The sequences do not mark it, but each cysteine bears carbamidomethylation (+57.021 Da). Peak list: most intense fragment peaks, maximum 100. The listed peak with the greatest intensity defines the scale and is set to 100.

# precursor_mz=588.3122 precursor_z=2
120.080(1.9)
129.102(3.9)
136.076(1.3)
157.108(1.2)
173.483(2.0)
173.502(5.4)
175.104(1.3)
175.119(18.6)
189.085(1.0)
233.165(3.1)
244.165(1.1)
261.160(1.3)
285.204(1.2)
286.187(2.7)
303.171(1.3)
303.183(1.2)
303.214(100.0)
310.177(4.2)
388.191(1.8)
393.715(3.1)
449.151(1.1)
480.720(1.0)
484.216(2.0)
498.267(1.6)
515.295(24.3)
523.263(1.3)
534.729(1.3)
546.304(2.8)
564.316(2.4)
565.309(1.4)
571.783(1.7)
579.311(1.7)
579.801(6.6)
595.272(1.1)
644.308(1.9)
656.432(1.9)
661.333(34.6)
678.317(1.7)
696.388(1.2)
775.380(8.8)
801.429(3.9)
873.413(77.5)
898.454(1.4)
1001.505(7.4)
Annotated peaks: 303.214 = y2, 873.413 = b7, 661.333 = b5, 515.295 = y4, 175.119 = y1, 1001.505 = b8, 579.801 = precursor-NH3 2+, 393.715 = y6 2+, 233.165 = a2, 546.304 = b4, 286.187 = y2-NH3, 484.216 = RDPD internal, 120.080 = imm F, 644.308 = b5-NH3, 579.311 = precursor-H2O 2+, 498.267 = y4-NH3, 523.263 = y8-NH3 2+, 261.160 = b2, 157.108 = y1-H2O, 285.204 = y2-H2O
Plausible peptides:
1. LFERDPDKR | very strong, 99%
Source protein: Protein kinase C delta type (Prkcd, P28867) | Location: 580-588 | Measured neutral mass: 1174.610 Da | Order not fixed by the main ion series: L1-F2, P6-D7

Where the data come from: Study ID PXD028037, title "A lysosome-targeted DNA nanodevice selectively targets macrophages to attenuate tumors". The analysed material came from Mus musculus. Enzyme: trypsin. Peptides were fragmented with HCD and the spectra were recorded on Orbitrap Fusion Lumos.